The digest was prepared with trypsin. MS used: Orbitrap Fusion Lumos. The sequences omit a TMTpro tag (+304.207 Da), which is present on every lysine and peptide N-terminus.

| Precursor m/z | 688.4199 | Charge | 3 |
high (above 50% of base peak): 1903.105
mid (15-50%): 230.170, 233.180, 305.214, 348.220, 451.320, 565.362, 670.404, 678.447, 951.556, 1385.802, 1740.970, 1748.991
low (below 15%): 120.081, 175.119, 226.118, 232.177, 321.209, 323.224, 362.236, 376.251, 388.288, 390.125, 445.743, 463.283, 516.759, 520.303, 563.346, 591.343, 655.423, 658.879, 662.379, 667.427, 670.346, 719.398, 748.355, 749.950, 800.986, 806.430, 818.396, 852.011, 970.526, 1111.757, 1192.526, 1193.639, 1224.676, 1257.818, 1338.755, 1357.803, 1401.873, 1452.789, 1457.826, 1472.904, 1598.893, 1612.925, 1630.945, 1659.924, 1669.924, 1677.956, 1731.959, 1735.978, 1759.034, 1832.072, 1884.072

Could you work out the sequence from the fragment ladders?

The precursor sits at m/z 688.4199 with charge 3+, so the neutral mass is 2062.238 Da.

y-ion ladder, read starting at the C-terminus, from H2O plus a proton (19.018):
y1 451.320: +432.302 = K(+304.21)
y2 565.362: +114.042 = N
y3 678.447: +113.085 = L/I
y5 1257.818: +579.371 = a gap, perhaps F + K(+304.21)
y7 1401.873: +144.055 = a gap, perhaps G + S
y8 1472.904: +71.031 = A
Step from the final y ion to the whole peptide (MH+): 590.34 = residues not identified by this step

The b series goes from the N-terminus, and its starting value is a proton (1.007):
b1 362.236: +361.229 = G with the terminal +304.21
b2 463.283: +101.047 = T
b3 520.303: +57.020 = G
b4 591.343: +71.040 = A
b5 662.379: +71.036 = A
b6 719.398: +57.019 = G
b7 806.430: +87.032 = S
b9 1385.802: +579.372 = a gap, perhaps F + K(+304.21)
b11 1612.925: +227.123 = a gap, perhaps A + R, or L/I + N, or Q + V
Between the last b ion and the whole peptide (MH+ - H2O): 432.31 = K(+304.21)

Result: GTGAAGS[579.372 Da]LNK, incomplete where a mass is shown. Each L may be isoleucine.

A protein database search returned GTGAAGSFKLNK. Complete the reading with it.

579.372 = FK(+304.21) (calculated 579.371)
Its calculated mass is 2062.236 Da, and the precursor gives 2062.238.

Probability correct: 99%
Marked peaks: 451.320 is y1, 565.362 is y2, 678.447 is y3, 1257.818 is y5, 1401.873 is y7, 1472.904 is y8, 800.986 is y10^2, 362.236 is b1, 463.283 is b2, 520.303 is b3, 591.343 is b4, 662.379 is b5, 719.398 is b6, 806.430 is b7, 1385.802 is b9, 749.950 is b10^2, 1612.925 is b11, 563.346 is a4, 1357.803 is a9, 120.081 is Imm-F, 305.214 is whole tag